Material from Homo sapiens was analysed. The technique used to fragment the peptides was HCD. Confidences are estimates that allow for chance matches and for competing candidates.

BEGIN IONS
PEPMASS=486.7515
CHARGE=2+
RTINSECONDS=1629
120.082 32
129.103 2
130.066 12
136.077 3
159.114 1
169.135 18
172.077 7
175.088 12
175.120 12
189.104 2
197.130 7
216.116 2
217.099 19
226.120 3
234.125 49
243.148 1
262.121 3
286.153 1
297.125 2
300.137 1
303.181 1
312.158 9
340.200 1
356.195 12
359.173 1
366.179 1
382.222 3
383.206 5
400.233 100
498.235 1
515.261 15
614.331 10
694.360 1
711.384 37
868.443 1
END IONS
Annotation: 175.12 -> y1 +R; 303.18 -> y2 +Q; 400.23 -> y3 +P; 515.26 -> y4 +D; 614.33 -> y5 +V; 711.38 -> y6 +P; 356.20 -> y6 2+; 262.12 -> b2 +NF; 359.17 -> b3 +P; 286.15 -> y2-NH3; 382.22 -> y3-H2O; 383.21 -> y3-NH3; 498.24 -> y4-NH3; 694.36 -> y6-NH3; 234.13 -> a2; 169.14 -> internal PV-CO; 197.13 -> internal PV; 226.12 -> internal PQ; 312.16 -> internal PVD; 120.08 -> immonium F
Shortlist:
1. NFPVDPQR 99%
Elemental formula: C43H65N13O13
Theoretical neutral mass: 971.4825 Da
Error: +6.1 ppm
Backbone bonds with an ion: 6 of 7
Protein: S-formylglutathione hydrolase (ESD, P10768)
Protein's organism: Homo sapiens
Measured neutral mass: 971.488 Da
Order not shown by the fragments: N1-F2